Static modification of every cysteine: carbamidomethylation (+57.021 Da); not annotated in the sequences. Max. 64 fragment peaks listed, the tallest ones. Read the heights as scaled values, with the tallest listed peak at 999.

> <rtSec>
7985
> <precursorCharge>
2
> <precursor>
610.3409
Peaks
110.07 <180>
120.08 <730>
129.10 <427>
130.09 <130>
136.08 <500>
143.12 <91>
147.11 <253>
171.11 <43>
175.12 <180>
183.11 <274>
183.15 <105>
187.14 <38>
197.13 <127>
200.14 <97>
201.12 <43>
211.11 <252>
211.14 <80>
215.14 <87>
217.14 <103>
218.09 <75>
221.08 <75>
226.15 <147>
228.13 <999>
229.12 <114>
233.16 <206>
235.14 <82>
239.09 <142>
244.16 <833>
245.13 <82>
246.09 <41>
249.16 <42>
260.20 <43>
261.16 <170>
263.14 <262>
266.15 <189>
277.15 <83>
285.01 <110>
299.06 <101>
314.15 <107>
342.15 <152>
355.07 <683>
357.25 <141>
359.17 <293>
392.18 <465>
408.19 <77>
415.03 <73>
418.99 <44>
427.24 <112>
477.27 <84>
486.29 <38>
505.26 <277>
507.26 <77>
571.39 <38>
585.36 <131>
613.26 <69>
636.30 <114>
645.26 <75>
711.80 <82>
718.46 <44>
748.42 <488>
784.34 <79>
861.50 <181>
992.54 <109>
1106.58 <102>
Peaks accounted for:
* 147.11 = y1
* 244.16 = y2
* 357.25 = y3
* 486.29 = y4
* 585.36 = y5
* 748.42 = y6
* 861.50 = y7
* 992.54 = y8
* 1106.58 = y9
* 228.13 = b2
* 359.17 = b3
* 129.10 = y1-H2O
* 130.09 = y1-NH3
* 226.15 = y2-H2O
* 211.11 = b2-NH3
* 342.15 = b3-NH3
* 200.14 = a2
* 183.15 = int. IP-CO
* 201.12 = int. VE-CO
* 211.14 = int. IP
* 217.14 = int. MI-CO
* 218.09 = int. NM-CO
* 229.12 = int. VE
* 235.14 = int. YV-CO
* 245.13 = int. MI
* 246.09 = int. NM
* 249.16 = int. IY-CO
* 263.14 = int. YV
* 277.15 = int. IY
* 392.18 = int. YVE
* 408.19 = int. MIY
* 505.26 = int. IYVE
* 507.26 = int. MIYV
* 136.08 = Y immonium
Best match: LNMIYVEIPK (prob. 0.99)
Mass error: -0.8 ppm; Share of listed intensity explained: 62%; Observed mass: 1218.667 Da

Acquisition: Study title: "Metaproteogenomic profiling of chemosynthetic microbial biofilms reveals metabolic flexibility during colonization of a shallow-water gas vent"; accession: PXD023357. The sample: organism: microbial mat metagenome (Epsilon- and Gammaproteobacteria); material: filamentous microbial biofilm; setting: shallow-water marine gas vent, about 3 m depth; extract: total protein, Laemmli buffer and urea, in-gel trypsin digest; method: label-free nanoLC-MS/MS, C18, Q Exactive HF, data-dependent acquisition. Proteins were proteolysed with trypsin.